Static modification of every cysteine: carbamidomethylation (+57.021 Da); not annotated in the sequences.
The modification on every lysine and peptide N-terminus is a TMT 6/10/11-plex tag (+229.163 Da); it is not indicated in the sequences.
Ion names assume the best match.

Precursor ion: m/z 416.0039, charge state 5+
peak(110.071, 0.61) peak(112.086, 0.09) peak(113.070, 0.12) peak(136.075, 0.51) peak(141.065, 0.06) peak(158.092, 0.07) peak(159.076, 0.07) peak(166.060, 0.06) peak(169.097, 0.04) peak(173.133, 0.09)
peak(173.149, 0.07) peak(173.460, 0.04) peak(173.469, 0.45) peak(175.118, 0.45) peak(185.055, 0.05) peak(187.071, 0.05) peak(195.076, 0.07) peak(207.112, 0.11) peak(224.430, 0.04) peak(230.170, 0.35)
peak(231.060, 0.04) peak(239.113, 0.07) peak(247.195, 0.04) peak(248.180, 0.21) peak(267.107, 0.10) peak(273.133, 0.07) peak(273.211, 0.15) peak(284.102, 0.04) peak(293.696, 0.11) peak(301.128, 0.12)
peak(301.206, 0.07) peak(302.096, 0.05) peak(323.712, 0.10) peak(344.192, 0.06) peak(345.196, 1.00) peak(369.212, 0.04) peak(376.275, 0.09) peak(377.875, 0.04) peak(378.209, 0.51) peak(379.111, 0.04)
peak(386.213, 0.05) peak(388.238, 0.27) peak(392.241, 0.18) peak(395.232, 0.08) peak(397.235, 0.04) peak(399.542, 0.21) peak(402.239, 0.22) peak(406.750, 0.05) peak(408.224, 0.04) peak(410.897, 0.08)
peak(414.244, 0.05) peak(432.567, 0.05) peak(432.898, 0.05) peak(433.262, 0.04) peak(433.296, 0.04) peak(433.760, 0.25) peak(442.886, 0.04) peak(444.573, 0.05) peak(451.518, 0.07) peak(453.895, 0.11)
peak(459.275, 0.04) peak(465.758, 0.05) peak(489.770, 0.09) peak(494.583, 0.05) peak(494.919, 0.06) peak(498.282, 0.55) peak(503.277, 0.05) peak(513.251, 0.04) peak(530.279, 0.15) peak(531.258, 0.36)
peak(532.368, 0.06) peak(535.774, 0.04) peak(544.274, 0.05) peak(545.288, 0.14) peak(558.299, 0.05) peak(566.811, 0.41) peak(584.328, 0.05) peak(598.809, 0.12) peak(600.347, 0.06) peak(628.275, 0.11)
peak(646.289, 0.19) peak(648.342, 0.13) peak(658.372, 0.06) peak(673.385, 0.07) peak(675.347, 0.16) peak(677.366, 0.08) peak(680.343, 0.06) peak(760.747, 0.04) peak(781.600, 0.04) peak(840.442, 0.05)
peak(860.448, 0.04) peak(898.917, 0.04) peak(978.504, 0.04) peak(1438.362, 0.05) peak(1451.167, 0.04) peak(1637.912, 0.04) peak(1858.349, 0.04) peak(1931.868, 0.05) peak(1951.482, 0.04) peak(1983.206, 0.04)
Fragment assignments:
175.118  y1 +R
323.712  y3 2+ +NK
392.241  y4 2+ +H
465.758  y5 2+ +M[Oxidation]
530.279  y6 2+ +E
598.809  y7 2+ +H
399.542  y7 3+
680.343  y8 2+ +Y
453.895  y8 3+
345.196  b1 +D
531.258  b3 +AD
646.289  b4 +D
158.092  y1-NH3
433.760  y5-CH4SO 2+
498.282  y6-CH4SO 2+
566.811  y7-CH4SO 2+
648.342  y8-CH4SO 2+
513.251  b3-H2O
628.275  b4-H2O
388.238  a2
302.096  internal-ADD
110.071  H immonium
112.086  R-NH3 immonium
136.075  Y immonium
230.170  whole tag
Call: DADDAYHEM[Oxidation]HNKR (99%)
Elemental formula: C81[13C]8H136N24[15N]2O29S | Calculated mass: 2074.9896 Da | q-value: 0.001 | Species: Chaetomium thermophilum | Observed mass: 2074.983 Da

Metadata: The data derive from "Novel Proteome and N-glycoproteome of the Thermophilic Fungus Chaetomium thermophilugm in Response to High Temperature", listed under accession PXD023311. Organism: Thermochaetoides thermophila. Digest: trypsin. The instrument in this experiment was Q Exactive Plus; ions were fragmented by HCD.